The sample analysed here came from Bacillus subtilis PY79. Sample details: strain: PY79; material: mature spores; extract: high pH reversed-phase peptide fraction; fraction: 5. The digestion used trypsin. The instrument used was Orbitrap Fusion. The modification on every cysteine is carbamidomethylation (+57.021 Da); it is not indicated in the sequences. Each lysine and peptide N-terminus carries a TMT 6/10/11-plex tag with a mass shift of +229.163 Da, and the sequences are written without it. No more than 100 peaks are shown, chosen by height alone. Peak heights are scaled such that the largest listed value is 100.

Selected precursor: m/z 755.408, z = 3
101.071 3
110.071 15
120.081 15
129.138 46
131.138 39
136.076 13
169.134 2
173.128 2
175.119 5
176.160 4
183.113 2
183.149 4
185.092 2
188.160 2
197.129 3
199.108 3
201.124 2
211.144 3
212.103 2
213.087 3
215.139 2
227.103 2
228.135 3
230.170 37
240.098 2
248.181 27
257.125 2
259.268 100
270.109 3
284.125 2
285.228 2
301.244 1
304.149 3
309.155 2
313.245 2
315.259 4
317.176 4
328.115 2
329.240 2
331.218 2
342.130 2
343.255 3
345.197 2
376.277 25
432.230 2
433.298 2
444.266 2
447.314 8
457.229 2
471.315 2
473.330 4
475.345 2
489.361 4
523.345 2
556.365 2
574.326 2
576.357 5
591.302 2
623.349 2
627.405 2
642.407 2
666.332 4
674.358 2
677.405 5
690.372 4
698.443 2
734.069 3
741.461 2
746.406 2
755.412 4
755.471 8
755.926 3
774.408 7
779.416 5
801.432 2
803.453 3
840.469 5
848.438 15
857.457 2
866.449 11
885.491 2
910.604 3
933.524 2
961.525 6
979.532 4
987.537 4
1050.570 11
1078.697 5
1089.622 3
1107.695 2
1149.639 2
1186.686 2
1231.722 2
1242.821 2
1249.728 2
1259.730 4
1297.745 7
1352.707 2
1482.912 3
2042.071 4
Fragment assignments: 376.277 is y1, 447.314 is y2, 576.357 is y3, 677.405 is y4, 840.469 is y5, 987.537 is y6, 666.332 is b4, 779.416 is b5, 866.449 is b6, 979.532 is b7, 1050.570 is b8, 1149.639 is b9, 848.438 is b6-H2O, 961.525 is b7-H2O, 331.218 is a1, 755.412 is p^3, 101.071 is immonium Q, 120.081 is immonium F, 136.076 is immonium Y, 230.170 is cleaved tag, 129.138 is reporter ion, 131.138 is reporter ion
Suggested sequence: EYGSLSIAVQFYTEAK [90%]
Theoretical neutral mass: 2263.2142 Da
Explained intensity: 44%
Backbone bonds with an ion: 12 of 15
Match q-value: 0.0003
Source protein: Ribosomal RNA small subunit methyltransferase A (rsmA, P37468)
Taxon: Bacillus subtilis
Order taken from the database: E1-S4